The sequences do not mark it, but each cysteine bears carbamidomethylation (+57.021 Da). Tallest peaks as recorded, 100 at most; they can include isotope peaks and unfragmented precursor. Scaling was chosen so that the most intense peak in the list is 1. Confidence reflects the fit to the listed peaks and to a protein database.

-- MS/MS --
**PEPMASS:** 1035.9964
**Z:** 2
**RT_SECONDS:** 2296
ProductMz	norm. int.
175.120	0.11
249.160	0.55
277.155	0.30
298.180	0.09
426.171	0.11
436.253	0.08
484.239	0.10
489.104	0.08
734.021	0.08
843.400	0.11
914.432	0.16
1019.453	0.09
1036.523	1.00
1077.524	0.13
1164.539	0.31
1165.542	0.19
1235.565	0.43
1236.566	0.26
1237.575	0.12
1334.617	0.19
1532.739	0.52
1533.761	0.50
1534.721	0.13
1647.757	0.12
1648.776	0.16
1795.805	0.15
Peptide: IYFDPTVASYAYYNLDR, confident, 99%
Mods: none; Theoretical neutral mass: 2069.9735 Da; Explained intensity: 56%; Bond coverage: 9 of 16; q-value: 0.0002; Neutral mass: 2069.978 Da; Specificity: one end was not made by the enzyme
Fragment ions:
m/z 175.12: y1 +R
m/z 843.40: y6
m/z 914.43: y7 +A
m/z 1164.54: y9 +SY
m/z 1235.57: y10 +A
m/z 1334.62: y11 +V
m/z 1532.74: y13 +PT
m/z 1647.76: y14 +D
m/z 277.16: b2 +IY
m/z 249.16: a2
m/z 1165.54: y9 isotope
m/z 1236.57: y10 isotope
m/z 1237.58: y10 2nd isotope

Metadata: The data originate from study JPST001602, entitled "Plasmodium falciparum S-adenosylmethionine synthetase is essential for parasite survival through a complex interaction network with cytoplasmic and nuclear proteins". Sample conditions: organism: Plasmodium falciparum; strain: NF54; extract: streptavidin pull-down of biotinylated proteins; method: nanoLC-MS/MS Orbitrap Exploris 480 DDA positive mode. Proteins were cut into peptides with trypsin. Frag. method: HCD.